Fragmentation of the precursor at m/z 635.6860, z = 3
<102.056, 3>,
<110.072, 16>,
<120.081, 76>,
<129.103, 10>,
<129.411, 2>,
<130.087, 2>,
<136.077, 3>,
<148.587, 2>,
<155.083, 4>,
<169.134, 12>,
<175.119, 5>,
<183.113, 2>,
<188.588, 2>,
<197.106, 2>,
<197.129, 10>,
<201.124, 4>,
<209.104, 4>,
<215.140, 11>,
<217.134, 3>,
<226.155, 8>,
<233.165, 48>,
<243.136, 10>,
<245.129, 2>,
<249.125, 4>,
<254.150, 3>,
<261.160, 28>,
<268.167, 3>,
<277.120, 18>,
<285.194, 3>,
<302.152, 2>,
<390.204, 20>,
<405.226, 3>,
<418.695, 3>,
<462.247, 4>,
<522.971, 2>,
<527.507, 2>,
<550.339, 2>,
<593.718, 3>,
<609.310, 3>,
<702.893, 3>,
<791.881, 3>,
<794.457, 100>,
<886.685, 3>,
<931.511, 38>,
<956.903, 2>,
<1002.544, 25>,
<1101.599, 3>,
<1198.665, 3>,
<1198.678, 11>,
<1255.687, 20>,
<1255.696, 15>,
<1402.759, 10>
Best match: IFEIFGPVAHPFYVLR
Est. probability: 0.99
Could also be: n/a
Elemental formula: C96H137N21O20; Theoretical neutral mass: 1904.0349 Da; Intensity explained: 84%; Bonds covered: 10 of 15; Protein match: H/ACA ribonucleoprotein complex non-core subunit NAF1 (NAF1, Q96HR8); Protein positions: 240-255; Protein's organism: Homo sapiens; Measured neutral mass: 1904.036 Da; Residues the ladder does not order: I1-F2, P7-V8, P11-F12, Y13-L15
Fragment annotation:
* 102.06 = imm(E)
* 110.07 = imm(H)
* 120.08 = imm(F)
* 136.08 = imm(Y)
* 155.08 = int. GP
* 169.13 = int. PV-CO
* 175.12 = y(1)
* 197.13 = int. PV
* 209.10 = int. AH
* 215.14 = int. EI-CO
* 217.13 = int. PF-CO
* 233.17 = a(2)
* 243.14 = int. EI
* 245.13 = int. PF
* 249.13 = int. FE-CO
* 254.15 = int. GPV
* 261.16 = b(2)
* 268.17 = int. PVA
* 277.12 = int. FE
* 302.15 = int. FGP
* 390.20 = b(3)
* 405.23 = int. PVAH
* 550.34 = y(4)
* 794.46 = y(6)
* 931.51 = y(7)
* 1002.54 = y(8)
* 1198.68 = y(10)
* 1255.70 = y(11)
* 1402.76 = y(12)

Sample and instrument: Source organism: Homo sapiens. The sample: strain: MCF7; material: whole cell lysate; extract: affinity pull-down on immobilised UNC0965 (biotinylated UNC0638). Proteolytic enzyme: trypsin. The instrument in this experiment was Q Exactive. Peaks come from MaxQuant's processed lists, in which most multiply charged fragments are given as 1+.